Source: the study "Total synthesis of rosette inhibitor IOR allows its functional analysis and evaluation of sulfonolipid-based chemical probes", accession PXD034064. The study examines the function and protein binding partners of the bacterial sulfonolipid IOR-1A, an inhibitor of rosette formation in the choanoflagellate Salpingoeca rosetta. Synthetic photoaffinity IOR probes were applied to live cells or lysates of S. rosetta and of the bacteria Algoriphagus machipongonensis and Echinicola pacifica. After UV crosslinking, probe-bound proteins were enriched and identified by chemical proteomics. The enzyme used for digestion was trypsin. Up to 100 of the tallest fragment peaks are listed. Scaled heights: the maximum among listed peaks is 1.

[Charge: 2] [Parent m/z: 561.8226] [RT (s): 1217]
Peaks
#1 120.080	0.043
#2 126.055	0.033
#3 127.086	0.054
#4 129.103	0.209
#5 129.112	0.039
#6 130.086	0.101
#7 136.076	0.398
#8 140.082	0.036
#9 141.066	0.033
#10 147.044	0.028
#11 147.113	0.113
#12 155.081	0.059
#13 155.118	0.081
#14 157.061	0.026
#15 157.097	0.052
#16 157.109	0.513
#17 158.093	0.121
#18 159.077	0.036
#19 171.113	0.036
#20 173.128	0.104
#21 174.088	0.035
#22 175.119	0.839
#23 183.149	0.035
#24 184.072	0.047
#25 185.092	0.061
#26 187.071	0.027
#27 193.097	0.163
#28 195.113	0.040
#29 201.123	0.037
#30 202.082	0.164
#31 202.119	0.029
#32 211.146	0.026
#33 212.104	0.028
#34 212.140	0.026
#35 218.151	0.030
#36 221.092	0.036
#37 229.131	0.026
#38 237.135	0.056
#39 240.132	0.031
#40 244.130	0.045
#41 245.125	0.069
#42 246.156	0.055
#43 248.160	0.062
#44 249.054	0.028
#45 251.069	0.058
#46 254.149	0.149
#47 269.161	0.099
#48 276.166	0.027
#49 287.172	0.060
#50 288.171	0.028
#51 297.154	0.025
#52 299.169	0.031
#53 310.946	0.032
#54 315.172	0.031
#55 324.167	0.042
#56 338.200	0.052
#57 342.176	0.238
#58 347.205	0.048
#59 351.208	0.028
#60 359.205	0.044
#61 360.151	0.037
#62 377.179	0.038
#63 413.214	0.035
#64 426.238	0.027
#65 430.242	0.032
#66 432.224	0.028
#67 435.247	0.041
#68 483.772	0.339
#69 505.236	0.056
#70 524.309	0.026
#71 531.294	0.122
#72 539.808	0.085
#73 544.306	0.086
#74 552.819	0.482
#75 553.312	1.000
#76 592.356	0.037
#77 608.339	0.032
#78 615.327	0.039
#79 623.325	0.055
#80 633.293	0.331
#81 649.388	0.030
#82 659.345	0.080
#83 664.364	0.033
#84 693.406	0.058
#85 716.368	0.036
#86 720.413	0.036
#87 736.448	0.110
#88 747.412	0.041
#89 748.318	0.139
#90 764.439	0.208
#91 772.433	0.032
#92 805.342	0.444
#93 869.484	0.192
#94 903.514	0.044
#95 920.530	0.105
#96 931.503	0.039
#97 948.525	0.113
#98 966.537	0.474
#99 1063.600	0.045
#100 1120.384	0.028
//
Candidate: RPPIQTAPSR
Match confidence: high
Alternatives: none found
Calculated monoisotopic mass: 1121.6305 Da; Explained intensity: 57%; Bond coverage: 8 of 9; Protein match: poly(A)-specific ribonuclease (PTSG_12983, F2UPC9); Position in protein: 4-13; Residues the ladder does not order: P8-S9
Peak labels:
m/z 553.31: prec-NH3++
m/z 175.12: y1+
m/z 157.11: y1-H2O+
m/z 552.82: prec-H2O++
m/z 966.54: y9+
m/z 483.77: y9++
m/z 342.18: y3-NH3+
m/z 764.44: b7+
m/z 869.48: y8+
m/z 531.29: y5+
m/z 158.09: y1-NH3+
m/z 948.53: b9+
m/z 736.45: a7+
m/z 920.53: a9+
m/z 659.35: y6+
m/z 245.13: y2-NH3+
m/z 185.09: int. PS
m/z 693.41: b6+
m/z 237.14: b2-NH3+
m/z 157.10: int. PS-CO
m/z 338.20: b6-H2O++
m/z 347.21: b6++
m/z 359.21: y3+
m/z 435.25: y8++
m/z 747.41: b7-NH3+
m/z 195.11: int. PP
m/z 931.50: b9-NH3+
m/z 129.11: a1+
m/z 592.36: b5+
m/z 183.15: int. PI-CO
m/z 413.21: y4-NH3+
m/z 430.24: y4+
m/z 772.43: y7+
m/z 608.34: int. PPIQTA
m/z 288.17: b5-NH3++
m/z 426.24: y8-H2O++
m/z 211.15: int. PI
Likely also present: GGSLGDAGGASDR/2 at m/z 560.25, with b3+ 202.08, y3+ 377.18, y5+ 505.24, y7+ 633.29, y8+ 748.32, y9+ 805.34